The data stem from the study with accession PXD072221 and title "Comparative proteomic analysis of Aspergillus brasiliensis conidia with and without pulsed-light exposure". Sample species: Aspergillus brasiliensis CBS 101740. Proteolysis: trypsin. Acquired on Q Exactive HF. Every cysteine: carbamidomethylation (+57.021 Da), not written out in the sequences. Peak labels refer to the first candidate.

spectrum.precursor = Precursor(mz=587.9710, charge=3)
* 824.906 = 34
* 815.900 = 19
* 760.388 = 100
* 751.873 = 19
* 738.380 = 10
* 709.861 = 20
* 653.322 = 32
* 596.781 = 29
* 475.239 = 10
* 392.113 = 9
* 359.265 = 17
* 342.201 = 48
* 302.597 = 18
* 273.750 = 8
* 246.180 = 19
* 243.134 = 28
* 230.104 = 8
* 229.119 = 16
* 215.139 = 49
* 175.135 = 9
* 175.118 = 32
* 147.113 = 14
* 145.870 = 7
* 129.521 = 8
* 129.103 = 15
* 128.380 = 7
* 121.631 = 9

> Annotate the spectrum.
y_12++ (760.39); a_2+ (215.14); y_13++ (824.91); y_10++ (653.32); y_1+ (175.12); y_9++ (596.78); b_2+ (243.13); y_11++ (709.86); y_13-H2O++ (815.90); y_12-NH3++ (751.87); y_7++ (475.24)

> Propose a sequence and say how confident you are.
IETLLNETEHHNRR (confidence 0.99)

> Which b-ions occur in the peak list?
b2.

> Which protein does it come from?
2-oxoglutarate dehydrogenase, mitochondrial (ASPBRDRAFT_43970, A0A1L9UH99), residues 997 to 1010.